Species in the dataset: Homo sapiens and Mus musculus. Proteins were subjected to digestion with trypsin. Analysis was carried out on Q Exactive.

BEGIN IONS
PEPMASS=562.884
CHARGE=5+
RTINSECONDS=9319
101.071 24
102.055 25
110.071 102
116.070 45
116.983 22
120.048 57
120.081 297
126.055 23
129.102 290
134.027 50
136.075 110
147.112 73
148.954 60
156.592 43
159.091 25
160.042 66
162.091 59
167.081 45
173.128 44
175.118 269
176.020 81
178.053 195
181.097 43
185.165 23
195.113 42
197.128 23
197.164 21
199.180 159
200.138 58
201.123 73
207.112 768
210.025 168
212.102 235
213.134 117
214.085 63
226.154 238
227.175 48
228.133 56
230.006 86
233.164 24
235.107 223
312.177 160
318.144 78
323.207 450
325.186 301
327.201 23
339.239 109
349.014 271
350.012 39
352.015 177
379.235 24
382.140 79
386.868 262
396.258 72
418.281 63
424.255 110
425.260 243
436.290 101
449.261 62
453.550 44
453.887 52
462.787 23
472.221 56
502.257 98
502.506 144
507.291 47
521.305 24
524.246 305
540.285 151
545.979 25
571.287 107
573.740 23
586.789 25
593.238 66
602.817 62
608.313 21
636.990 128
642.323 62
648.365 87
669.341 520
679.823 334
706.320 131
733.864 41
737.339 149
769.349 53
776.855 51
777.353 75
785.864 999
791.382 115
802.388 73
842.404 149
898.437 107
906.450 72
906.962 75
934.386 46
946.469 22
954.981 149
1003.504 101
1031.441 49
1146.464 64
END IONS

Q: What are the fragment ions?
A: y1+ (175.118) | y2+ (312.177) | y2++ (156.592) | y3+ (425.260) | y3++ (213.134) | y4+ (540.285) | y6+ (802.388) | y9++ (586.789) | y11++ (679.823) | y11+++ (453.550) | y12++ (737.339) | y13++ (785.864) | y13+++ (524.246) | y14++ (842.404) | y15++ (906.450) | y16++ (954.981) | y16+++ (636.990) | y17++ (1003.504) | y17+++ (669.341) | b2+ (235.107) | b3+ (382.140) | b5+ (593.238) | b6+ (706.320) | y13-H2O++ (776.855) | y13-NH3++ (777.353) | y16-NH3++ (946.469) | b3-CH4SO+ (318.144) | b6-CH4SO+ (642.323) | a2+ (207.112) | int PP (195.113) | int VP (197.128) | int NL-CO (200.138) | int PN (212.102) | int PK (226.154) | int NL (228.133) | int PPK (323.207) | int PNL (325.186) | int NLV (327.201) | int PKI (339.239) | int PNLV (424.255) | int PPKI (436.290) | int M(+15.99)PNL (472.221) | int PNLVP (521.305) | int PPKIPD (648.365) | immonium E (102.055) | immonium H (110.071) | immonium F (120.081) | y11+++ isotope (453.887)

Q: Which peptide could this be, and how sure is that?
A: {"SFM(+15.99)PNLVPPKIPDGERVDFDDIHR": 0.99}

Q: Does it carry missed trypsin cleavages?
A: Cleavage did not occur after K10 and R16; the total is 2.